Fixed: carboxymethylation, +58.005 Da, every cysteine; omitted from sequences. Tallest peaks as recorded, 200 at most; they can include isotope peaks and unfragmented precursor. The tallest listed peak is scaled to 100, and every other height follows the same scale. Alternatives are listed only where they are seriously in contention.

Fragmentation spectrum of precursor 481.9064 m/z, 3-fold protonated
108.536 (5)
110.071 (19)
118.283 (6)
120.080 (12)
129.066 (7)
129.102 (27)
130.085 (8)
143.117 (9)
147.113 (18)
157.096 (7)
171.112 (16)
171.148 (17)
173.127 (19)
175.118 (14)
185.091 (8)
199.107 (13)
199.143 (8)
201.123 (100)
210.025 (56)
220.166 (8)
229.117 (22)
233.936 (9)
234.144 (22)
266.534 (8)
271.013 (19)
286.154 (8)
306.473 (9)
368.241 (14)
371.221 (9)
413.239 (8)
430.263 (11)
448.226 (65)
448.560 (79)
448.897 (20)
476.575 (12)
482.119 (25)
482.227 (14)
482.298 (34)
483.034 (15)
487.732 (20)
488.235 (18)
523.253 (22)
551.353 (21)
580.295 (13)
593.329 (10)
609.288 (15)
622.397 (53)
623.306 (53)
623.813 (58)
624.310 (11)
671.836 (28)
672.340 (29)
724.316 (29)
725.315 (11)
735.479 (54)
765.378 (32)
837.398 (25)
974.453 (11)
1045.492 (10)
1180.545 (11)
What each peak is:
110.071: imm H
129.102: y1-H2O
130.085: y1-NH3
147.113: y1
171.112: a2
199.107: b2
234.144: y2
448.226: y12³⁺
448.560: y12³⁺ iso1
448.897: y12³⁺ iso2
487.732: y8²⁺
488.235: y8²⁺ iso1
523.253: y9²⁺
609.288: y5
623.306: y11²⁺
623.813: y11²⁺ iso1
624.310: y11²⁺ iso2
671.836: y12²⁺
672.340: y12²⁺ iso1
724.316: y6
725.315: y6 iso1
837.398: y7
974.453: y8
1045.492: y9
Putative peptide: TPSLAHLDTCLSK
Assignment confidence: 90%
Other contenders: none
Modified residues: only the fixed ones
Elemental formula: C61H102N16O22S
Calculated monoisotopic mass: 1442.7075 Da
Mass error: -7.0 ppm
Matched intensity: 48%
Cleavages seen: 9 of 12
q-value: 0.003
Species: Homo sapiens
Stretches of unproven order: S3-L4, T9-L11

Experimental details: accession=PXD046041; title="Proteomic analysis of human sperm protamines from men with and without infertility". The sample was sourced from Homo sapiens. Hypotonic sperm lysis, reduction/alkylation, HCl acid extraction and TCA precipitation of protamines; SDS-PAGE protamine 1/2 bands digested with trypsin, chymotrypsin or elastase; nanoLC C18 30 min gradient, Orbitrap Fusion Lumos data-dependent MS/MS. Recorded for this sample: material: sperm; extract: acid-extracted protamines, gel bands of protamine 1 and 2. The proteins had been digested by trypsin. Note that the instrument was Orbitrap Fusion Lumos.